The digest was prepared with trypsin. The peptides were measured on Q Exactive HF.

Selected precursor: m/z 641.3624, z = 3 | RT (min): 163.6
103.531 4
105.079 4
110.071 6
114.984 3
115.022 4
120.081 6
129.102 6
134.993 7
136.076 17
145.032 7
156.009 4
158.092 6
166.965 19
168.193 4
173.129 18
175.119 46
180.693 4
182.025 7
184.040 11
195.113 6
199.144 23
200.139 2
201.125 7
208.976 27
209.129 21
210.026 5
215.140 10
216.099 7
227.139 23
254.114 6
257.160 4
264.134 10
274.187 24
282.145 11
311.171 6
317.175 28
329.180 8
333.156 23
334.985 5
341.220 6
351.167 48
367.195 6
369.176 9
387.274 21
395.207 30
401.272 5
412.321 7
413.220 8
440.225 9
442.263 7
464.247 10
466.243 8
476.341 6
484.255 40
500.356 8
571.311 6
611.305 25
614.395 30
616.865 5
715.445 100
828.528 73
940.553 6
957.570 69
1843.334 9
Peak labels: 175.12 is y1+, 274.19 is y2+, 387.27 is y3+, 500.36 is y4+, 614.40 is y5+, 715.45 is y6+, 828.53 is y7+, 957.57 is y8+, 227.14 is b2+, 413.22 is b3+, 484.26 is b4+, 158.09 is y1-NH3+, 257.16 is y2-NH3+, 940.55 is y8-NH3+, 209.13 is b2-H2O+, 395.21 is b3-H2O+, 466.24 is b4-H2O+, 199.14 is a2+, 173.13 is int. SI-CO, 195.11 is int. PP, 201.13 is int. SI, 215.14 is int. LT, 216.10 is int. TN, 264.13 is int. PPS-H2O, 282.15 is int. PPS, 311.17 is int. LTN-H2O, 329.18 is int. LTN, 341.22 is int. NLL, 369.18 is int. PPSS, 442.26 is int. LTNL, 611.31 is int. PPSSIE
Top candidate: (+26.02)-VTWAPPSSIELTNLLVR
Confidence: 0.85
Also possible: anything else 0.15
PTMs: an acetaldehyde adduct on the N-terminus; Matched intensity: 68%; Bond coverage: 11 of 16; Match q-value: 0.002